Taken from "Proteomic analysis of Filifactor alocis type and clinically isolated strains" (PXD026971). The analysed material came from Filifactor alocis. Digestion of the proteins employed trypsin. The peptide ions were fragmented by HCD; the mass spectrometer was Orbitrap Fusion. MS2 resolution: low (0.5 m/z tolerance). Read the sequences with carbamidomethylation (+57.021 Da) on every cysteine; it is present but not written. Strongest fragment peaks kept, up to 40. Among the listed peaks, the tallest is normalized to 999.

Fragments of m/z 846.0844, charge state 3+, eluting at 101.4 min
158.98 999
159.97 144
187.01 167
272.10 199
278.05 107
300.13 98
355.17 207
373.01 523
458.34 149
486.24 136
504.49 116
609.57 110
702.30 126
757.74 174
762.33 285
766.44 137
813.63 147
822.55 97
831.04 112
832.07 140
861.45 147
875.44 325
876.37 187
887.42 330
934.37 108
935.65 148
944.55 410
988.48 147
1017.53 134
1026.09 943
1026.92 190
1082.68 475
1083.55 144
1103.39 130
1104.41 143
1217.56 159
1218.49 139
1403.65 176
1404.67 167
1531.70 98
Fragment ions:
762.33  y6
875.44  y7
988.48  y8
1103.39  y9
1217.56  y10
609.57  y10++
1403.65  y11
702.30  y11++
1531.70  y12
766.44  y12++
831.04  y13++
887.42  y14++
944.55  y15++
1026.09  y16++
1082.68  y17++
187.01  b2
373.01  b3
486.24  b4
935.65  y15-H2O++
355.17  b3-H2O
158.98  imm. W
1218.49  y10 isotope
1404.67  y11 isotope
Best candidate: ADWLYNLEQWNDILTEEQKK - 99%
Modified residues: none; Mass error: +1.3 ppm; Share of listed intensity explained: 73%; Cleavages seen: 13 of 19; Protein: Uncharacterized protein (HMPREF0389_00374, D6GS18); Protein's organism: Filifactor alocis; Precursor neutral mass: 2535.231 Da; Residues whose order the peaks leave open: A1-D2, T15-K20